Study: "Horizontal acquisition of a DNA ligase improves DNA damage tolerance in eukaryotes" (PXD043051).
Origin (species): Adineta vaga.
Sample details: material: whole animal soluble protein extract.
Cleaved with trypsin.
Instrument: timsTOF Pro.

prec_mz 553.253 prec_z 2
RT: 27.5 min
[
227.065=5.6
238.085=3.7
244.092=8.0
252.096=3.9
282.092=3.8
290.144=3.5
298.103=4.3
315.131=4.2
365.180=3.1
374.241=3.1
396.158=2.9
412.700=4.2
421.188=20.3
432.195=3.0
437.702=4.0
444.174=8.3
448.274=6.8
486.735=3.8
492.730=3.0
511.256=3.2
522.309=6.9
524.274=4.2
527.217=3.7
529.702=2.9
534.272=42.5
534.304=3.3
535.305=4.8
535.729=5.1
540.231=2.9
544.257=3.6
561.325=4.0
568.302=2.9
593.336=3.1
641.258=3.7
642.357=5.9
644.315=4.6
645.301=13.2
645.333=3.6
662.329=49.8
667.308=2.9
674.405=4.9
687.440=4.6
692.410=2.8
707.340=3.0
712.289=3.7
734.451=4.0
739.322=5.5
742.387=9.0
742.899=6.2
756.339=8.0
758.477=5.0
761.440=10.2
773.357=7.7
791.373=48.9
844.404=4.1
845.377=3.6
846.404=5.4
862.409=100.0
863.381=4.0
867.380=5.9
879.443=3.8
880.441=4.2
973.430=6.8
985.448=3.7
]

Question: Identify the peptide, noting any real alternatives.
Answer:
#1 DQAEQLMDR (very strong, 99%)

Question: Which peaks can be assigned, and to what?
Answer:
y2	290.14
y3	421.19
y4	534.27
y5	662.33
y6	791.37
y7	862.41
b2	244.09
b3	315.13
b4	444.17
y5-H2O	644.32
y5-NH3	645.30
y6-H2O	773.36
y7-H2O	844.40
y7-NH3	845.38
y8-H2O++	486.74
b2-NH3	227.07
b3-NH3	298.10
b6-H2O	667.31

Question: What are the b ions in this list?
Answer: b2, b3 and b4.

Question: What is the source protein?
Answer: Proteasome subunit beta type-4 (XAT740_LOCUS37378, A0A815Q987, Adineta ricciae), residues 641 to 649; it is shared, with other genes numbering 10.

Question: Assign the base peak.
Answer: For m/z 862.409, the assignment is y7: the last 7 residues (AEQLMDR), charge 1+.